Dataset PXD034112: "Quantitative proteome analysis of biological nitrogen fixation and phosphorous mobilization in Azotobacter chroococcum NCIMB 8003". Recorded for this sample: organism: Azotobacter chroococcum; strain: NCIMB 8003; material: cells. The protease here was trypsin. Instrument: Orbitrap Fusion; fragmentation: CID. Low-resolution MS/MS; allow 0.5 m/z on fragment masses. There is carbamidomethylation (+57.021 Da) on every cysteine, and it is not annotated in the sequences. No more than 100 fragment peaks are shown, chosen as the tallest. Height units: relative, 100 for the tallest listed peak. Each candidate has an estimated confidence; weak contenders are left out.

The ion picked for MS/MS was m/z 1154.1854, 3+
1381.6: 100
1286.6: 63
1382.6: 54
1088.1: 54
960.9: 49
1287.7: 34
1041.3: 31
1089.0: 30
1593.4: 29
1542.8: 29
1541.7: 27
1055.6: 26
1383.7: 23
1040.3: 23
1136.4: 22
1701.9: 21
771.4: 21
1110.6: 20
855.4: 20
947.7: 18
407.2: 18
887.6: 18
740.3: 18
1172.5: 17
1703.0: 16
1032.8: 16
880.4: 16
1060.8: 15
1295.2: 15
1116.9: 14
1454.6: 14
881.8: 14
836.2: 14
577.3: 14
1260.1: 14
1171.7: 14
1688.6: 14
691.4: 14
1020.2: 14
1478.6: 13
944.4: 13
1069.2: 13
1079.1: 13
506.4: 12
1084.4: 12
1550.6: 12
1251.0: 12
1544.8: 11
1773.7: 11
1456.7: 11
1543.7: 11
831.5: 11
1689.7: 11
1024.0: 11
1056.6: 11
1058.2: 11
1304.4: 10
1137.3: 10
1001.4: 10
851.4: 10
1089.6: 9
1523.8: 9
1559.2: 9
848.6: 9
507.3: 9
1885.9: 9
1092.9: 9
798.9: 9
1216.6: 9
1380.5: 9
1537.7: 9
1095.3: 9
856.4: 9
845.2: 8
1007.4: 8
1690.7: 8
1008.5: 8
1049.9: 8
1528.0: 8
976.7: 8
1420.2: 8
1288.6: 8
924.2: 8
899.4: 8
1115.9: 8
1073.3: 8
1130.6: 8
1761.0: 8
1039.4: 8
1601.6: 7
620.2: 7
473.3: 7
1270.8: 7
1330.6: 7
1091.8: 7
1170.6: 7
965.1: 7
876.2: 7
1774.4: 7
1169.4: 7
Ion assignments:
  407.2 y3
  473.3 b4
  577.3 y5
  691.4 y12++
  740.3 y6
  771.4 b14++ or y13++
  845.2 b15++
  851.4 y14++
  855.4 y7
  856.4 y7 iso1
  880.4 b16++
  944.4 b8
  960.9 y16++ or b17++
  1040.3 b18++
  1055.6 y9
  1056.6 y9 iso1
  1079.1 y19-H2O++
  1088.1 y19++
  1169.4 y10
  1171.7 b10
  1286.6 b11
  1287.7 b11 iso1
  1381.6 y12
  1382.6 y12 iso1
  1454.6 b13
  1478.6 b26++
  1528.0 b27++
  1541.7 y13 or b14
  1559.2 y27++
  1593.4 b28++
Best hit: SEQQNDELKVDPASFACCPDNSIDYAVMEK (almost certain, 99%)
Formula: C144H222N38O55S3 | Calculated monoisotopic mass: 3459.4905 Da | Precursor error: +12.7 ppm | Matched intensity: 46% | Bond coverage: 17 of 29 | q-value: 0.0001